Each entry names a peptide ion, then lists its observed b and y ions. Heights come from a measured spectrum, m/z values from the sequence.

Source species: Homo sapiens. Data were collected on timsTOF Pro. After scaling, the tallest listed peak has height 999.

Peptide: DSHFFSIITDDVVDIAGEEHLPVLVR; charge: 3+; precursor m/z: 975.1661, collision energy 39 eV
- pk 340.125 426 [b3]
- pk 487.194 449 [b4]
- pk 583.393 952 [y5]
- pk 634.262 313 [b5]
- pk 639.786 567 [b11^2+]
- pk 689.320 591 [b12^2+]
- pk 696.477 550 [y6]
- pk 938.494 999 [y17^2+]
- pk 947.462 349 [b8]
- pk 981.460 390 [b18^2+]
- pk 1102.102 556 [y20^2+]
- pk 1269.113 544 [b23^2+]

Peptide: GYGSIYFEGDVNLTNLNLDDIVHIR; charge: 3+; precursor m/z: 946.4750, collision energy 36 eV
- pk 365.146 795 [b4]
- pk 425.262 496 [y3]
- pk 490.780 962 [y8^2+]
- pk 637.414 795 [y5]
- pk 641.293 583 [b6]
- pk 825.452 416 [y14^2+]
- pk 961.010 751 [y17^2+]
- pk 1094.595 387 [y9]
- pk 1099.066 423 [y19^2+]
- pk 1180.598 999 [y20^2+]

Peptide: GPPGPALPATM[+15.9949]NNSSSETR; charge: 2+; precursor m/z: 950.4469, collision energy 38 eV
- pk 477.246 78 [b6]
- pk 579.273 484 [y5]
- pk 590.330 281 [b7]
- pk 859.467 180 [b10]
- pk 1006.503 414 [b11]
- pk 1041.427 523 [y9]
- pk 1310.564 999 [y12]
- pk 1423.648 265 [y13]
- pk 1591.738 359 [y15]

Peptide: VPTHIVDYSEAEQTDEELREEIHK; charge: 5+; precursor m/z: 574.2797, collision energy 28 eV
- pk 284.172 321 [y2]
- pk 527.288 558 [y8^2+]
- pk 548.319 603 [b5]
- pk 571.280 286 [b10^2+]
- pk 591.809 64 [y9^2+]
- pk 647.388 39 [b6]
- pk 649.323 212 [y10^2+]
- pk 671.320 999 [b12^2+]
- pk 699.847 420 [y11^2+]
- pk 762.414 85 [b7]
- pk 763.876 367 [y12^2+]
- pk 828.397 335 [y13^2+]
- pk 843.386 282 [b15^2+]
- pk 924.526 300 [y7]
- pk 925.478 258 [b8]
- pk 1012.510 219 [b9]
- pk 1212.589 166 [b11]